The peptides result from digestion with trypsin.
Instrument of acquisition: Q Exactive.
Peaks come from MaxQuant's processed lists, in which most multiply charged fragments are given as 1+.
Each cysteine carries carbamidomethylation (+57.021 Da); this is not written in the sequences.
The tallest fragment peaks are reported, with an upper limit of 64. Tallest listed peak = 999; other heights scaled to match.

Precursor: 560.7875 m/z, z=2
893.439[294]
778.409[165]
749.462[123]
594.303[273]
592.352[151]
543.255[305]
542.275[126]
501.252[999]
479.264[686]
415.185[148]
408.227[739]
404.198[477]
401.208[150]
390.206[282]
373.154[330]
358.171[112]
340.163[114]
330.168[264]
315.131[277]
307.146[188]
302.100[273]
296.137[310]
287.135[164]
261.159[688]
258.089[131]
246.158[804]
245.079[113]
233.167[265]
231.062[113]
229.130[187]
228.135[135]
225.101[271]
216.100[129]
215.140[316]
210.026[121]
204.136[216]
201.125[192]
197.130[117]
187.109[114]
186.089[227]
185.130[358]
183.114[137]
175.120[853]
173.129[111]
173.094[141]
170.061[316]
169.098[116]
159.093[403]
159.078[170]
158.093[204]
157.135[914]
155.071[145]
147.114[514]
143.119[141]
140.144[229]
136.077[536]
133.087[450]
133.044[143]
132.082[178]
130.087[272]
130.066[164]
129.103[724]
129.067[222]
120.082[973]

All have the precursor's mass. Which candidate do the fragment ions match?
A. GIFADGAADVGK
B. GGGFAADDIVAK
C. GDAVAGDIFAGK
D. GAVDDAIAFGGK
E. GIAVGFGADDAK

GAVDDAIAFGGK (D).

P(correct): 0.99
Identified fragments:
m/z 147.11: y1
m/z 204.14: y2
m/z 261.16: y3
m/z 408.23: y4
m/z 479.26: y5
m/z 592.35: y6
m/z 778.41: y8
m/z 893.44: y9
m/z 129.07: b2
m/z 228.14: b3
m/z 129.10: y1-H2O
m/z 130.09: y1-NH3
m/z 187.11: y2-NH3
m/z 302.10: internal-DDA
m/z 415.19: internal-DDAI
m/z 120.08: immonium F